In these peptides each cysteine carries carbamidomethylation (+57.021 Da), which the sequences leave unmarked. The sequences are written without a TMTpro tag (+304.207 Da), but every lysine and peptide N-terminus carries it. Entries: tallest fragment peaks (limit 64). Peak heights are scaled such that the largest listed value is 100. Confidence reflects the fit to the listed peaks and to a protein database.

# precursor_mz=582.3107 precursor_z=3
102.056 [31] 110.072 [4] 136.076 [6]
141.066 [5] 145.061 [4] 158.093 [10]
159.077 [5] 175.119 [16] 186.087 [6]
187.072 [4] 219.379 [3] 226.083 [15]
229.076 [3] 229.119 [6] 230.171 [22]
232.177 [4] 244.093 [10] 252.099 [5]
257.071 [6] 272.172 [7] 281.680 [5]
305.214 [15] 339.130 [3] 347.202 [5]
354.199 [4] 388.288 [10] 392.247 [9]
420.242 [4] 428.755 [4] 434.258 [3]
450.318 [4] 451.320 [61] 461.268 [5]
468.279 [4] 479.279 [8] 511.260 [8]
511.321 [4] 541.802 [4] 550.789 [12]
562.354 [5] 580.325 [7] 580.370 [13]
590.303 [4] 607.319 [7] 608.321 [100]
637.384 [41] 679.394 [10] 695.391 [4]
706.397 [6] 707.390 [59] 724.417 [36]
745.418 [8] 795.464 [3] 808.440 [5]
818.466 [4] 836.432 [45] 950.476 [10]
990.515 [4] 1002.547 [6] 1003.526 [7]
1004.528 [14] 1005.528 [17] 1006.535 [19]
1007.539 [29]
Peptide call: SSEVENASGEK
Estimated confidence: 0.99
Theoretical neutral mass: 1743.9136 Da
Precursor mass error: -1.9 ppm
Peak annotations:
  102.056 E immonium
  141.066 internal AS-H2O
  145.061 internal SG
  158.093 internal NA-CO
  159.077 internal AS
  186.087 internal NA
  187.072 internal GE
  226.083 internal EN-H2O
  229.119 internal EV
  244.093 internal EN
  281.680 y2-H2O++
  305.214 tag ion
  354.199 y4-NH3++
  392.247 b1
  451.320 y1
  461.268 b2-H2O
  479.279 b2
  511.260 y7-NH3++
  562.354 y2-H2O
  580.325 a3
  608.321 b3
  637.384 y3
  679.394 a4
  707.390 b4
  724.417 y4
  808.440 a5
  836.432 b5
  950.476 b6

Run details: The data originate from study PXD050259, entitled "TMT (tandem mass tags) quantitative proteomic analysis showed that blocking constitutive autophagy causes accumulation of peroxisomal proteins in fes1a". The biological material was derived from Arabidopsis thaliana. Experimental condition: material: seedlings; medium: MS solid medium. Digested with trypsin. Mass spectrometer: Q Exactive HF. Fragmentation method: HCD.